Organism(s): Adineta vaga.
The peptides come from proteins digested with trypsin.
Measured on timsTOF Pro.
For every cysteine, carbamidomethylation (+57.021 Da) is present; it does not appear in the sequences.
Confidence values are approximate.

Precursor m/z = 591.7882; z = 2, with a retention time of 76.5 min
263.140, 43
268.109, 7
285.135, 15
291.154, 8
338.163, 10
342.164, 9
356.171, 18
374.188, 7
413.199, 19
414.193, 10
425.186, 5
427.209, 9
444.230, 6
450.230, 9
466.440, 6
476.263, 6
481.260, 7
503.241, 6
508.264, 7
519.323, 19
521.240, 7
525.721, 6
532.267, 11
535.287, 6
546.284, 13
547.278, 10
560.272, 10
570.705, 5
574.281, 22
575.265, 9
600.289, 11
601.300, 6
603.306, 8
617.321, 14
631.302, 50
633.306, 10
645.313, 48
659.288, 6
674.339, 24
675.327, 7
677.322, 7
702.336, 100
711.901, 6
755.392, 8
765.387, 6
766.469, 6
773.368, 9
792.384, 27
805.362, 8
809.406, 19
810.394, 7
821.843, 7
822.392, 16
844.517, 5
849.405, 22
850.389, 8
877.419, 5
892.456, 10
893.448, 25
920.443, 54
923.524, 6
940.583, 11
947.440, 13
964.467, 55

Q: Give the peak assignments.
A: 263.140 y2, 338.163 y5++, 356.171 int. AFH, 427.209 int. AAFH, 503.241 int. AFHF, 508.264 b5, 521.240 y4-NH3, 617.321 a6, 645.313 b6, 675.327 y5, 792.384 b7, 805.362 y6-NH3, 822.392 y6, 893.448 y7, 920.443 b8, 947.440 y8-NH3, 964.467 y8

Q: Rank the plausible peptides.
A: AFAAFHFQPF
Conf.: 99%
Next best: none in contention

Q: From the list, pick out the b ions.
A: b5, b6, b7 and b8.